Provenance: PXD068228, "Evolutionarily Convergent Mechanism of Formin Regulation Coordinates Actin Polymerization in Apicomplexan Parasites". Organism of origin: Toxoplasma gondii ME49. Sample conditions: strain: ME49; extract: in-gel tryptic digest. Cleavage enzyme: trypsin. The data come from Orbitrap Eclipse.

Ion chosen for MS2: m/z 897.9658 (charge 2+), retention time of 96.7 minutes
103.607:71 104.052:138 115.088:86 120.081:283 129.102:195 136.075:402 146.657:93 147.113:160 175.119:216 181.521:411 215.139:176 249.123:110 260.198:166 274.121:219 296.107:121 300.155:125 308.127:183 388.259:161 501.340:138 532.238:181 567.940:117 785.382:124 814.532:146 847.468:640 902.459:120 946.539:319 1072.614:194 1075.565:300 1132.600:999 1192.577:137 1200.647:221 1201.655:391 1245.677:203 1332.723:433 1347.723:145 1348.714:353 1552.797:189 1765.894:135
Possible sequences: {"ELGYSIGEVPITFVDR": 0.99}
Mods: none
Molecular formula: C82H127N19O26
Precursor mass error: -1.6 ppm
Share of listed intensity explained: 52%
Protein match: Dolichol-phosphate mannosyltransferase subunit 1 (TGME49_277970, S8GAL8)
Location: 200-215
Order not fixed by the main ion series: E1-L2, P10-D15
Assigned peaks: [(120.081, "immonium F"), (136.075, "immonium Y"), (175.119, "y1"), (215.139, "a2"), (249.123, "int. TF"), (300.155, "b3"), (532.238, "b5-18"), (847.468, "y7"), (946.539, "y8"), (1075.565, "y9"), (1132.600, "y10"), (1245.677, "y11"), (1332.723, "y12"), (1552.797, "y14")]